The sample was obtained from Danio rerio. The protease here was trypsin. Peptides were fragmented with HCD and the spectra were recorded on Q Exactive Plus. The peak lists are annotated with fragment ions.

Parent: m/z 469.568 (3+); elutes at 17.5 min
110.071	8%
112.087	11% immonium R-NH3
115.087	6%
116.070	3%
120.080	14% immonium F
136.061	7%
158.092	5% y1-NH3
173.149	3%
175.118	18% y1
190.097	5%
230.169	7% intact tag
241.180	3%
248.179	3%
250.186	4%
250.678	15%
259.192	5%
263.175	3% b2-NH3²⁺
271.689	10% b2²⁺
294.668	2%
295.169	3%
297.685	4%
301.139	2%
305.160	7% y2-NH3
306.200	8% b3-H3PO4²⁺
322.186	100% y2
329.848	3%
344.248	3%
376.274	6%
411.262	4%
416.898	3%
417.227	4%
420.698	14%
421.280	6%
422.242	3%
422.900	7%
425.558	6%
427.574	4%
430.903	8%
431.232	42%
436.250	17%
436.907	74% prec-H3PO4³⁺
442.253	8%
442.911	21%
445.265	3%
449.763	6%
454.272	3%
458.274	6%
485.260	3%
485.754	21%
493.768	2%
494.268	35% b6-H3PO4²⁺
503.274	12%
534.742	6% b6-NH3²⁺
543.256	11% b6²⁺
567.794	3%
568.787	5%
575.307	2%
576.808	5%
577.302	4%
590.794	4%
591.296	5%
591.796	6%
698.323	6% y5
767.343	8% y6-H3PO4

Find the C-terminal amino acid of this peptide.
Arginine, R.

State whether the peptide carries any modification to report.
Yes, namely a TMT 6/10/11-plex tag on the N-terminus and phosphorylation on S3.

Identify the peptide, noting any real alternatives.
* (tmt)-RRS(ph)FNDFR: 0.99

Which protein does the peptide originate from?
Phosphatidylinositol 4-kinase alpha (pi4kaa, A0A8M3AWF4), residues 208 to 215; it is shared, with other genes numbering 1.

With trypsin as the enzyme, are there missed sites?
After R1 and R2; 2 in total.